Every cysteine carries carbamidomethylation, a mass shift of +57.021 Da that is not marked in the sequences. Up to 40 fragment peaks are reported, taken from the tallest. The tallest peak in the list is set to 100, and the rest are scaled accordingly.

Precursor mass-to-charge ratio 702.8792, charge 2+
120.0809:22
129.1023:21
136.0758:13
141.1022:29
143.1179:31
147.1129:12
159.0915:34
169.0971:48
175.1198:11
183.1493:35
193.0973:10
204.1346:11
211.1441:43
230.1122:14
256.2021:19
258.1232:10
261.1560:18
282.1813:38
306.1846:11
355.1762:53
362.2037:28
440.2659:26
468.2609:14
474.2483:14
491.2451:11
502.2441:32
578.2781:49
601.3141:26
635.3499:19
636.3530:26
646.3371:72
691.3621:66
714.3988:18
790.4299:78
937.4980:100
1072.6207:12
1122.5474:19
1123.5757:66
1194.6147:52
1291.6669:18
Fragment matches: [(120.0809, "F immonium"), (129.1023, "y1-H2O+"), (141.1022, "int. PA-CO"), (147.1129, "y1+"), (159.0915, "W immonium"), (169.0971, "int. PA"), (183.1493, "a2+"), (204.1346, "y2+"), (211.1441, "b2+"), (258.1232, "int. AW"), (261.1560, "y3+"), (282.1813, "b3+"), (355.1762, "int. PAW"), (362.2037, "y4+"), (440.2659, "a4+"), (468.2609, "b4+"), (491.2451, "y5+"), (502.2441, "int. PAWF"), (578.2781, "y6+"), (601.3141, "int. PAWFV"), (646.3371, "y12++"), (691.3621, "y7+"), (714.3988, "b6+"), (790.4299, "y8+"), (937.4980, "y9+"), (1123.5757, "y10+"), (1194.6147, "y11+"), (1291.6669, "y12+")]
Sequence: IPAWFVISETGGK
Estimated confidence: 0.99
Other contenders: none in contention
Modified residues: none; Elemental formula: C67H101N15O18; Bonds covered: 12 of 12; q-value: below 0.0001; Neutral mass: 1403.744 Da; Order not shown by the fragments: none

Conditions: For digestion, trypsin was used. Note that the data were acquired on Q Exactive with HCD fragmentation.